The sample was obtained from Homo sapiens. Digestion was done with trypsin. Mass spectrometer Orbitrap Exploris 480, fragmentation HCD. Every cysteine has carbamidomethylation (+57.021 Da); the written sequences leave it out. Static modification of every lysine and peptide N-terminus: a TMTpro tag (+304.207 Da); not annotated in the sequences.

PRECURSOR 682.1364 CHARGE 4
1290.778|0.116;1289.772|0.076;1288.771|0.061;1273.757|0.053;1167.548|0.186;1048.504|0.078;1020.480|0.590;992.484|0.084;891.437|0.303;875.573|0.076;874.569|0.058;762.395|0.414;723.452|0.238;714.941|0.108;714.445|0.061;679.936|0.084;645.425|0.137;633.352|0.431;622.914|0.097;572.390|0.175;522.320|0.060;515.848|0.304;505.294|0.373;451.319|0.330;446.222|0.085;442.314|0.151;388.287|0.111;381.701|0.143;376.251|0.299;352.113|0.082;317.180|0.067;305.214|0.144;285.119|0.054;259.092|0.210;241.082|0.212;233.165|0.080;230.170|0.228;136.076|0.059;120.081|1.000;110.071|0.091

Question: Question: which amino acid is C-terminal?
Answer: Lysine, symbol K.

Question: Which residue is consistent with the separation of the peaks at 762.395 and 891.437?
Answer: Gap: 129.042 | Match: glutamate (E) | Residue mass: 129.043

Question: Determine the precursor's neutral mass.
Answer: Computed: 2724.516 Da. Method: (m/z − 1.00728) × 4.

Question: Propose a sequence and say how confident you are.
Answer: {"AEQEEEFISNTLFKK": 0.99}

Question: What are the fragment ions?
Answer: y(1) +K (451.319) | y(2)^2 +K (442.314) | y(3)^2 +F (515.848) | y(4)^2 +L (572.390) | y(5)^2 +T (622.914) | y(6)^2 +N (679.936) | y(7)^2 +S (723.452) | b(1) +A (376.251) | b(2) +E (505.294) | b(3) +Q (633.352) | b(4) +E (762.395) | b(5) +E (891.437) | b(6) +E (1020.480) | b(7) +F (1167.548) | y(7)-H2O^2 (714.445) | y(7)-NH3^2 (714.941) | a(6) (992.484) | internal EE-H2O (241.082) | internal EE (259.092) | imm(F) (120.081) | cleaved tag (305.214)

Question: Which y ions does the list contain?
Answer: y1, y2, y3, y4, y5, y6 and y7.

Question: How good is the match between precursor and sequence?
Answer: The error is +0.3 ppm, given a calculated m/z of 682.1362.